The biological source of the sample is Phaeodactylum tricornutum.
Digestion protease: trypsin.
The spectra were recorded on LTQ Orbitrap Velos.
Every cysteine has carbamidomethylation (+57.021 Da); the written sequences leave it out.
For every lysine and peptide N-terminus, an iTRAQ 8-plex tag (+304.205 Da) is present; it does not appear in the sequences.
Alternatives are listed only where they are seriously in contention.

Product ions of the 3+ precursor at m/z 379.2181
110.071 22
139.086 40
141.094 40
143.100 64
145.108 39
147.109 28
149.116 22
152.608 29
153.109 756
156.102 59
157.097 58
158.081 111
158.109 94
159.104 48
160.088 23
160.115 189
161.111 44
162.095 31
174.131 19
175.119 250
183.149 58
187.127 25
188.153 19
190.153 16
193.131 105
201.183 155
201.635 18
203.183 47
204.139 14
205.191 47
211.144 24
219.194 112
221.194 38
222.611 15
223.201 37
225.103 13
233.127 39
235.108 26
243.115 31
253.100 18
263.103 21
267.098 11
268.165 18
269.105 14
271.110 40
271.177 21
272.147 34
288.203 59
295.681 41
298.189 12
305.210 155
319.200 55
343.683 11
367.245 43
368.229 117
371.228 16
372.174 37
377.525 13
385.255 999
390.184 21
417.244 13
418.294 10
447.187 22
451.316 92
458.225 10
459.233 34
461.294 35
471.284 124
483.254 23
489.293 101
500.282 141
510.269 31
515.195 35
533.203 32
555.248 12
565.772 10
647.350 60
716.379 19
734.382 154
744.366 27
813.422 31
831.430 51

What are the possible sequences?
PSFDPIR [99%]

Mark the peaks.
y3 at 385.255, y1 at 175.119, tag ion at 305.210, y6 at 734.382, y4 at 500.282, b2-H2O at 471.284, y3-NH3 at 368.229, y3(2+) at 193.131, b2 at 489.293, y5 at 647.350, y2 at 288.203, y3-H2O at 367.245, y4-NH3 at 483.254, int(SFDP) at 447.187, y2-NH3 at 271.177

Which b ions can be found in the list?
b2.

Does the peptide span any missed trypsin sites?
None were missed.